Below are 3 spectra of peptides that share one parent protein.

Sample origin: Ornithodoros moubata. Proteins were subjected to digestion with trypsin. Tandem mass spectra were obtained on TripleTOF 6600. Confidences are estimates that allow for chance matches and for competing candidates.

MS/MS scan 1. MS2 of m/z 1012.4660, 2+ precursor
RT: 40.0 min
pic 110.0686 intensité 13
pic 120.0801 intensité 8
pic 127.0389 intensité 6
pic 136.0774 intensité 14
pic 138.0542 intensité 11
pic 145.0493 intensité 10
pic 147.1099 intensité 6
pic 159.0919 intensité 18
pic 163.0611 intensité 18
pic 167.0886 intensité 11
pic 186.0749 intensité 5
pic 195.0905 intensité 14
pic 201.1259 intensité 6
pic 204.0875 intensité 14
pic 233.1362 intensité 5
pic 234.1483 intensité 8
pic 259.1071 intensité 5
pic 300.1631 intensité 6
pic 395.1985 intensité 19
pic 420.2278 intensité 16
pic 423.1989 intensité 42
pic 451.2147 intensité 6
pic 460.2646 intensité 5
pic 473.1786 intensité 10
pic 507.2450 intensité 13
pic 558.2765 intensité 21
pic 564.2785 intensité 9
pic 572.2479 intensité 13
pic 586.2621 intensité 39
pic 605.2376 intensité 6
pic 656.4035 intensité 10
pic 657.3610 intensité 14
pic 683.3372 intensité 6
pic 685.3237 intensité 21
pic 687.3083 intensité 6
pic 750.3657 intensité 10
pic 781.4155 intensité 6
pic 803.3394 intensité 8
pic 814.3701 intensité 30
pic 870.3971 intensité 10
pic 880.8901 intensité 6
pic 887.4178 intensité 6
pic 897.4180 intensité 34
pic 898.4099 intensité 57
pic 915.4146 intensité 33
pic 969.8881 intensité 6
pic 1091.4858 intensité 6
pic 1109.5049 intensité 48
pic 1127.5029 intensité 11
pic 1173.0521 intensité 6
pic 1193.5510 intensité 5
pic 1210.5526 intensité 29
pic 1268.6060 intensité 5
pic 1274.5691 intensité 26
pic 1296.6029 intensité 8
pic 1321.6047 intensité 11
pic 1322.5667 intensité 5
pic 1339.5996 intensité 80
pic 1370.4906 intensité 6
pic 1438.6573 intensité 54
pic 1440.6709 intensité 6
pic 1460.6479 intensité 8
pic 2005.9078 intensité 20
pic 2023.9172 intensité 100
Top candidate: IDGHYVETPDFWGSWSK (confidence 99%)
Annotated peaks:
mz,ion
110.0686,immonium H
120.0801,immonium F
136.0774,immonium Y
147.1099,y1
159.0919,immonium W
201.1259,a2
234.1483,y2
420.2278,y3
423.1989,b4
473.1786,internal-DGHY
564.2785,y5
586.2621,b5
685.3237,b6
750.3657,y6
814.3701,b7
897.4180,y7
898.4099,y15 2+
915.4146,b8
1091.4858,y9-H2O
1109.5049,y9
1127.5029,b10
1210.5526,y10
1274.5691,b11
1321.6047,y11-H2O
1322.5667,y11-NH3
1339.5996,y11
1438.6573,y12
1460.6479,b12
2023.9172,precursor

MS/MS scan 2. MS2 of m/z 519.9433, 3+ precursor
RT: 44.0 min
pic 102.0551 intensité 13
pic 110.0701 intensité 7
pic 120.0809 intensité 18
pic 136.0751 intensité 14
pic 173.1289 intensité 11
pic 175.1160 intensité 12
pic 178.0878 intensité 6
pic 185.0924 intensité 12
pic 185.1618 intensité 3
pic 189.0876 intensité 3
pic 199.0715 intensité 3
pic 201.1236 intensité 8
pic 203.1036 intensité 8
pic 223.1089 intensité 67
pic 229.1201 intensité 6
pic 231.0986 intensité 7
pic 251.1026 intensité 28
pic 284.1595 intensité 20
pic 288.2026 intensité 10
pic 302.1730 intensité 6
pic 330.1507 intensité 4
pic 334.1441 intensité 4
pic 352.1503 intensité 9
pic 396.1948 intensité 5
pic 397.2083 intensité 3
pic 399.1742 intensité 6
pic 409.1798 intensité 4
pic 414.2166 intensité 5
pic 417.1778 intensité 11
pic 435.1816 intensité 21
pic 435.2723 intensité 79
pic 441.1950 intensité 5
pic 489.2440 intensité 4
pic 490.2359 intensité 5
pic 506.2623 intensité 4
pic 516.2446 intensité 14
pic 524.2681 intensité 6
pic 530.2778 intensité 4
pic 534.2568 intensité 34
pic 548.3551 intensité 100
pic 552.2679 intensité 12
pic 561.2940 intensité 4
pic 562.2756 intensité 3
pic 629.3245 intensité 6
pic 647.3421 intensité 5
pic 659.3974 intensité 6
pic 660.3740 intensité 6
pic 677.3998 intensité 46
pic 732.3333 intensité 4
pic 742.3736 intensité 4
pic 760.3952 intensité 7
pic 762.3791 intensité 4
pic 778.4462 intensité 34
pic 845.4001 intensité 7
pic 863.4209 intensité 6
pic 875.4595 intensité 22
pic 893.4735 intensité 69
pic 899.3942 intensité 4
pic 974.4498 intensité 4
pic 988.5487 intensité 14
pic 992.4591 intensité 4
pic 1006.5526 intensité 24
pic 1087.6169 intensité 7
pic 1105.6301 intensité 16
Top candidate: SYTTVIDTEIFLR (confidence 99%)
Annotated peaks:
mz,ion
102.0551,immonium E
120.0809,immonium F
136.0751,immonium Y
173.1289,internal-TV-CO
175.1160,y1
185.0924,internal-TT-H2O
201.1236,internal-TV
203.1036,internal-TT
223.1089,a2
229.1201,internal-ID
231.0986,internal-TE
251.1026,b2
284.1595,internal-TTV-H2O
288.2026,y2
302.1730,internal-TTV
334.1441,b3-H2O
352.1503,b3
435.1816,b4-H2O
435.2723,y3
524.2681,a5
534.2568,b5-H2O
548.3551,y4
552.2679,b5
647.3421,b6-H2O
660.3740,y5-NH3
677.3998,y5
778.4462,y6
863.4209,b8-H2O
875.4595,y7-H2O
893.4735,y7
988.5487,y8-H2O
992.4591,b9-H2O
1006.5526,y8
1087.6169,y9-H2O
1105.6301,y9

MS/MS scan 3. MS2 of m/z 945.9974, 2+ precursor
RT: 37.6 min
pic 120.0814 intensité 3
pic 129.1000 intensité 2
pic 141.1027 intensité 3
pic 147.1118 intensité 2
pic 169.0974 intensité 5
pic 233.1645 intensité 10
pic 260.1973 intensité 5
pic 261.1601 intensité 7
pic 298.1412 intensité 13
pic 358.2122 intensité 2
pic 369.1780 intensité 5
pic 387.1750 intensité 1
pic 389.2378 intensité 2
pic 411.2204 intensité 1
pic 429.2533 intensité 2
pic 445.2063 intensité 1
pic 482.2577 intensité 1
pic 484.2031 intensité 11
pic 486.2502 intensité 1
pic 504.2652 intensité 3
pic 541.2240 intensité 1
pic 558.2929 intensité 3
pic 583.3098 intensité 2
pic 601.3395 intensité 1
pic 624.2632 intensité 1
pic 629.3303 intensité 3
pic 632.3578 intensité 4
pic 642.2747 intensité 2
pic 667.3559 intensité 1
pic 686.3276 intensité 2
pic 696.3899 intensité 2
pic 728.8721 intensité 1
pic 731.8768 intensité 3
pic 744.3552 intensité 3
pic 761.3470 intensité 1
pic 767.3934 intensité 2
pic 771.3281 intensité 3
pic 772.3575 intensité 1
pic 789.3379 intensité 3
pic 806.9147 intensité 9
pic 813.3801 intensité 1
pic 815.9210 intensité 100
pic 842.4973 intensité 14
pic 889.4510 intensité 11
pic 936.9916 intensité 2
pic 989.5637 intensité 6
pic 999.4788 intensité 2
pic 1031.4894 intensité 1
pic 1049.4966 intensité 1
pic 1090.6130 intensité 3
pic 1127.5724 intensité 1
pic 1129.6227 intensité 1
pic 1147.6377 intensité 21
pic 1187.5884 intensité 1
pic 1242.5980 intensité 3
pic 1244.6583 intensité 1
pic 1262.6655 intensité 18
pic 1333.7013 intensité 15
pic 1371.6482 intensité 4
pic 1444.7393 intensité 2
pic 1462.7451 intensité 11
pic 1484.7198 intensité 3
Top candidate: LFPAEADGTFPIKDELK (confidence 99%)
Annotated peaks:
mz,ion
120.0814,immonium F
141.1027,internal-PA-CO
147.1118,y1
169.0974,internal-PA
233.1645,a2
260.1973,y2
261.1601,b2
298.1412,internal-PAE
358.2122,b3
369.1780,internal-PAEA
389.2378,y3
429.2533,b4
445.2063,internal-FPAE
484.2031,internal-PAEAD
486.2502,y4-H2O
504.2652,y4
541.2240,internal-PAEADG
558.2929,b5
583.3098,internal-PIKDE
601.3395,a6
629.3303,b6
632.3578,y5
667.3559,y12 2+
696.3899,internal-PIKDEL
731.8768,y13 2+
744.3552,b7
767.3934,y14 2+
806.9147,y15-H2O 2+
815.9210,y15 2+
842.4973,y7
889.4510,y16 2+
936.9916,precursor-H2O 2+
989.5637,y8
1031.4894,b10-H2O
1049.4966,b10
1090.6130,y9
1129.6227,y10-H2O
1147.6377,y10
1244.6583,y11-H2O
1262.6655,y11
1333.7013,y12
1444.7393,y13-H2O
1462.7451,y13

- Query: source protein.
  Vitellogenin-1 (A0A1Z5LIL2).

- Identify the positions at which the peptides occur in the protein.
  IDGHYVETPDFWGSWSK (582-598), LFPAEADGTFPIKDELK (661-677), SYTTVIDTEIFLR (678-690).

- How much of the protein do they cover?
  Coverage: 47 of 1245 residues, 4%.